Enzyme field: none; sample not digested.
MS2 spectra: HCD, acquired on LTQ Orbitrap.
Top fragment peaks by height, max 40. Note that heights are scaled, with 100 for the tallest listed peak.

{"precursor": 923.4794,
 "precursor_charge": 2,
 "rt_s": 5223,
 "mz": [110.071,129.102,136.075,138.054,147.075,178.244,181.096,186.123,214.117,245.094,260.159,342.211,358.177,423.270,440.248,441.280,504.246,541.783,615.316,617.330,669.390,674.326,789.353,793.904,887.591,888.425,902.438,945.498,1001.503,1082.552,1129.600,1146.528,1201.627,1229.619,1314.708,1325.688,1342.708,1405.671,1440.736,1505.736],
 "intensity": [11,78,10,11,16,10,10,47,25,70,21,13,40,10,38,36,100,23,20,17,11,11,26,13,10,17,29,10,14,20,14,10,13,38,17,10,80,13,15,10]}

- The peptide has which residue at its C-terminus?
  It is glutamine (Q).

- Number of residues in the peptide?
  Length: 15 residues.

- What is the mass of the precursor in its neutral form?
  1844.944 Da, obtained as 2 × (m/z − 1.00728).

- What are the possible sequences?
  - NVKVLDFEHFLPM[Oxidation]LQ: 99%

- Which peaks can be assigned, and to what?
  147.075 [y(1)]; 260.159 [y(2)]; 504.246 [y(4)]; 617.330 [y(5)]; 1405.671 [y(11)]; 214.117 [b(2)]; 342.211 [b(3)]; 441.280 [b(4)]; 669.390 [b(6)]; 945.498 [b(8)]; 1082.552 [b(9)]; 541.783 [b(9)(2+)]; 1229.619 [b(10)]; 615.316 [b(10)(2+)]; 1342.708 [b(11)]; 793.904 [b(13)(2+)]; 440.248 [y(4)-64]; 1440.736 [y(12)-64]; 423.270 [b(4)-18]; 1325.688 [b(11)-17]; 186.123 [a(2)]; 1201.627 [a(10)]; 1314.708 [a(11)]; 245.094 [int PM[Oxidation]]; 358.177 [int LPM[Oxidation]]; 110.071 [H immonium]